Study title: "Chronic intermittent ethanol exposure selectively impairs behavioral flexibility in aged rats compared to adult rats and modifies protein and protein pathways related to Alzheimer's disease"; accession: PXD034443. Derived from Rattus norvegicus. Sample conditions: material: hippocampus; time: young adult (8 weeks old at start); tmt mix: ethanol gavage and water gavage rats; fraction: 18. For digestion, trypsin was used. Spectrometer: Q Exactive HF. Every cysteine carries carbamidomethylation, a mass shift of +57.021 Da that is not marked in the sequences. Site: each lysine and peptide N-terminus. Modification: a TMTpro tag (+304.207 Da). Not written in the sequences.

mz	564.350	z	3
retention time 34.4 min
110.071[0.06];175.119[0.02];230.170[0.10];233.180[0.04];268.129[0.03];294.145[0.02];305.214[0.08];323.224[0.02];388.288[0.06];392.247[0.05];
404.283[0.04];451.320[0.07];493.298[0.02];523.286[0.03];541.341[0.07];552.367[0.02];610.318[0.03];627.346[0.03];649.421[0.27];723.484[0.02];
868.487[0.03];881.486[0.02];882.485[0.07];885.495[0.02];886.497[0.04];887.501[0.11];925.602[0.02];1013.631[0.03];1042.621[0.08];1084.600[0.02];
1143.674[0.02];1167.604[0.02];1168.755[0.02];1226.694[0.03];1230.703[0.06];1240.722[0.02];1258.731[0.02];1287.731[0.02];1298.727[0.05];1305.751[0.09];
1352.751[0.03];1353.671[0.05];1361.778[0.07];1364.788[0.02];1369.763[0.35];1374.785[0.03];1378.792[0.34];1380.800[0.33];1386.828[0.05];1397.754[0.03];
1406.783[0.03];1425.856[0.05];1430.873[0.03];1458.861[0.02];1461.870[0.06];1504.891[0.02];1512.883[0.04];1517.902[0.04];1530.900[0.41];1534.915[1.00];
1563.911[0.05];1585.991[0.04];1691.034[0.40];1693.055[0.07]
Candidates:
1. SMSKPTK | 0.85
Modified residues: only the fixed ones | Molecular formula: C56[13C]21H134N12[15N]6O20S | Calculated monoisotopic mass: 1690.0269 Da | Cleavages seen: 6 of 6 | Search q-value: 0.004 | Neutral mass: 1690.028 Da | Order not fixed by the main ion series: none
Peak assignments:
* 1691.034 = prec
* 649.421 = y3
* 305.214 = cleaved tag
* 1042.621 = b4
* 451.320 = y1
* 392.247 = b1
* 610.318 = b3
* 523.286 = b2
* 1168.755 = y5
* 552.367 = y2
* 1240.722 = b6